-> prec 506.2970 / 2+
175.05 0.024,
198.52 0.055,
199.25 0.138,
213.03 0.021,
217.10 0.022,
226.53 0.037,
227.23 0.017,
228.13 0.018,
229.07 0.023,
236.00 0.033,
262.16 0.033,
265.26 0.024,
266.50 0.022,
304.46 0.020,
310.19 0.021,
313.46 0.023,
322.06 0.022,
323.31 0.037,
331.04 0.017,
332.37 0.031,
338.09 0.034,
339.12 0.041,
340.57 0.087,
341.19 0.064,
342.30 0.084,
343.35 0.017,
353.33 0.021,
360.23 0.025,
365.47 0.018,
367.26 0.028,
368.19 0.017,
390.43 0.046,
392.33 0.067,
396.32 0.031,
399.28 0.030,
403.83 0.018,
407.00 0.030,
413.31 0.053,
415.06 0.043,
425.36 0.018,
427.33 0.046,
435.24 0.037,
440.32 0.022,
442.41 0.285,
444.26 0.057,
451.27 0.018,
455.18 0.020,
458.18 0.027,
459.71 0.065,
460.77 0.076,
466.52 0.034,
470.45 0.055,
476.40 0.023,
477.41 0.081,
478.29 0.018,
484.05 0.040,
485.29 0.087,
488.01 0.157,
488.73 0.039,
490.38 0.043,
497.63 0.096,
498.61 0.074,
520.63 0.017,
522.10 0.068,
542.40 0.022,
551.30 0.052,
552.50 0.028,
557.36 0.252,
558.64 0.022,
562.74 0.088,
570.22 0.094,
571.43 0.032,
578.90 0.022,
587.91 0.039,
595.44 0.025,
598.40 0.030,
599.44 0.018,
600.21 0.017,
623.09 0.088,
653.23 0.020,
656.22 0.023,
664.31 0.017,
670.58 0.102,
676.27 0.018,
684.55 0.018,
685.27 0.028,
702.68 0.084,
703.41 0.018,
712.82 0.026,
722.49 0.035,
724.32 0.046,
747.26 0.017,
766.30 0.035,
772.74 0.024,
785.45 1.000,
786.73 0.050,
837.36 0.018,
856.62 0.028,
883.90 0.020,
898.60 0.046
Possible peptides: {"LLDIDPAVR": "50%", "LLDLDPAVR": "50%"}
The I/L forms fit the peaks equally well.
Fragment ions (best match): 442.41 -> y4, 557.36 -> y5, 670.58 -> y6, 785.45 -> y7, 898.60 -> y8, 342.30 -> b3, 199.25 -> a2, 497.63 -> parent-H2O++

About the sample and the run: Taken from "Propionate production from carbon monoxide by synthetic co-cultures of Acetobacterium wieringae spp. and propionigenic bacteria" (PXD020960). Organisms in this study: Acetobacterium wieringae and Anaerotignum neopropionicum DSM 3847. Sample conditions: strain: Acetobacterium wieringae strain JM + Anaerotignum neopropionicum DSM 3847; material: cell pellet; treatment: carbon monoxide with 20 mM acetate; medium: basal medium with 1 mM formate, 0.1 g/L yeast extract, 20 mM acetate, CO/N2/CO2 (50:30:20) headspace; time: day 4; extract: SDS lysate, in-gel trypsin digest; fraction: gel slice 2. The protein sample was treated with trypsin for digestion. For these measurements the instrument was LTQ Orbitrap and fragmentation was done by CID. The fragment scans are low resolution (about ±0.5 m/z).